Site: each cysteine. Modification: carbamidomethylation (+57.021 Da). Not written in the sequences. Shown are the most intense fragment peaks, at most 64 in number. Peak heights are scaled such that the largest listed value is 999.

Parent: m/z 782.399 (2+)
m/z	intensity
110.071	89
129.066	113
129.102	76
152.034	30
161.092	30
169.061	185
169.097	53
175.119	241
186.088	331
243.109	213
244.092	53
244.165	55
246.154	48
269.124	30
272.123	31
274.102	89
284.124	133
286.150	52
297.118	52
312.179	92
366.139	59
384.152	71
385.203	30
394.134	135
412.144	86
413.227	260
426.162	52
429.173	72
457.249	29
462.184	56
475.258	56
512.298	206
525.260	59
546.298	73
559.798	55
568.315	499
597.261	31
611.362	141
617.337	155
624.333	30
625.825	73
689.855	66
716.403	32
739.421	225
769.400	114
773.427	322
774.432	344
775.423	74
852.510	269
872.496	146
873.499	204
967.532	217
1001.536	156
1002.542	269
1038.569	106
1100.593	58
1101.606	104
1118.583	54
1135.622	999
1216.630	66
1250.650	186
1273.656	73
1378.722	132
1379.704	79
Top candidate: GQGADPADLQVVTHR
ID confidence: 99%
Modified residues: none
Elemental formula: C65H106N22O23
Calculated monoisotopic mass: 1562.7801 Da
Matched intensity: 60%
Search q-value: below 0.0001
Protein's organism: Frankia alni
Neutral mass: 1562.783 Da
Residues whose order the peaks leave open: G1-Q2
Peak labels: H immonium (110.07), int. GA (129.07), b2-NH3 (169.06), int. PA (169.10), y1 (175.12), b2 (186.09), b3 (243.11), int. GAD (244.09), int. ADP (284.12), b4-NH3 (297.12), y2 (312.18), b5-NH3 (412.14), y3 (413.23), b5 (429.17), y4 (512.30), y10-NH3++ (559.80), y10++ (568.32), b7 (597.26), y5 (611.36), int. PADLQV (624.33), y11++ (625.83), y13++ (689.86), y6 (739.42), y7 (852.51), y8 (967.53), y9 (1038.57), y10 (1135.62), y11 (1250.65)

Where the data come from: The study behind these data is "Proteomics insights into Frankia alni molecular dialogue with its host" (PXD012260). The sample was prepared from Frankia alni ACN14a. Conditions of this sample: strain: ACN14a. Protease: trypsin. Data were collected on Q Exactive.